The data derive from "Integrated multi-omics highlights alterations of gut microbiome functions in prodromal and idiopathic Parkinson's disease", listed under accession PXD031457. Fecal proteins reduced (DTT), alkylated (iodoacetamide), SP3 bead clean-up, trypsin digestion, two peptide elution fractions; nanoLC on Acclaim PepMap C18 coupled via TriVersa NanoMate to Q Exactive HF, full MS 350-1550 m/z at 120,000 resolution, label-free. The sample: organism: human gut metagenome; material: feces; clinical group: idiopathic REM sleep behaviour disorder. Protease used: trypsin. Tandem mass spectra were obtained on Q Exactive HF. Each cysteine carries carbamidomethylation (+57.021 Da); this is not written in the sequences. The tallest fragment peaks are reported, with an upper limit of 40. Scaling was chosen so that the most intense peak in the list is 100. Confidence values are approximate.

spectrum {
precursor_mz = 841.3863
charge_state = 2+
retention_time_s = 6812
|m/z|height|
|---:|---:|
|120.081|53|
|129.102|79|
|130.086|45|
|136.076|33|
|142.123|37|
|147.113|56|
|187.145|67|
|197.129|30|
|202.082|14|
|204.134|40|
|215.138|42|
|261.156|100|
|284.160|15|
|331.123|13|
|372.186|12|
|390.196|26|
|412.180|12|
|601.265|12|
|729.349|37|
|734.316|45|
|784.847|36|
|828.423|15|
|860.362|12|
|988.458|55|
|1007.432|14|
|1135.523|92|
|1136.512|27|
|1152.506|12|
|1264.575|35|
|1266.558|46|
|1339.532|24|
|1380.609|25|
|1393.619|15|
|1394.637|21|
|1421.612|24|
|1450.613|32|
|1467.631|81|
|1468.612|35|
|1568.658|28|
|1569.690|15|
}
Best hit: ITSNMFCVGFLEGGK and a sodium ion in place of a proton (+21.982 Da), position not fixed by the fragments (confidence 0.90)
Assigned peaks: 147.113 [y1]; 204.134 [y2]; 261.156 [y3]; 412.180 [y4]; 729.349 [y7]; 828.423 [y8]; 988.458 [y9]; 1135.523 [y10]; 1266.558 [y11]; 1380.609 [y12]; 1467.631 [y13]; 734.316 [y13 2+]; 1568.658 [y14]; 784.847 [y14 2+]; 215.138 [b2]; 1421.612 [b12]; 129.102 [y1-H2O]; 130.086 [y1-NH3]; 1450.613 [y13-NH3]; 197.129 [b2-H2O]; 284.160 [b3-H2O]; 187.145 [a2]; 1393.619 [a12]; 202.082 [int(SN)]; 120.081 [Imm-F]